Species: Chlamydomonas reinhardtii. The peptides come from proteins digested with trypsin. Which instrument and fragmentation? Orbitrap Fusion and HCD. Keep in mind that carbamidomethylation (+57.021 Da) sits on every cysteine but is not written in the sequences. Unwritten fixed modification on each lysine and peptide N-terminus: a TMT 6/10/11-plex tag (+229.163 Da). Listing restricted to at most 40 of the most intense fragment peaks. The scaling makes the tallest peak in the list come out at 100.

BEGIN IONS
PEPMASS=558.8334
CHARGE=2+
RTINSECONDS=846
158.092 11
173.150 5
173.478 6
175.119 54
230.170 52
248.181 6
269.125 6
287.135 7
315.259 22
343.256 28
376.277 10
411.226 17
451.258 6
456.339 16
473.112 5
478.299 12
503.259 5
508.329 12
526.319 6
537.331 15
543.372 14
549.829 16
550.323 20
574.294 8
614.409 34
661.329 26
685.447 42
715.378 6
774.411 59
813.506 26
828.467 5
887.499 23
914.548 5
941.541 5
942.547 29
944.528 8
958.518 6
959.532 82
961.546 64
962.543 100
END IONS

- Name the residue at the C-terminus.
  Arginine, written R.

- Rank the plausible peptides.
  {"ILSAAQER": "99%"}

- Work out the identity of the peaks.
  * 774.411 = y7
* 175.119 = y1
* 230.170 = tag ion
* 685.447 = b5
* 614.409 = b4
* 942.547 = b7
* 343.256 = b1
* 661.329 = y6
* 813.506 = b6
* 315.259 = a1
* 550.323 = prec-NH3 2+
* 456.339 = b2
* 549.829 = prec-H2O 2+
* 543.372 = b3
* 158.092 = y1-NH3
* 574.294 = y5
* 287.135 = y2-NH3
* 914.548 = a7
* 503.259 = y4

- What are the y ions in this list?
  y1, y4, y5, y6 and y7.

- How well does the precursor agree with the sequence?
  The error is +1.9 ppm, given a calculated m/z of 558.8324.

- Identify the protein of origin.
  Uncharacterized protein (CHLRE_07g319300v5, A0A2K3DIY0), residues 682 to 689; it is shared, with other genes numbering 1.

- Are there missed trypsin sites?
  Zero.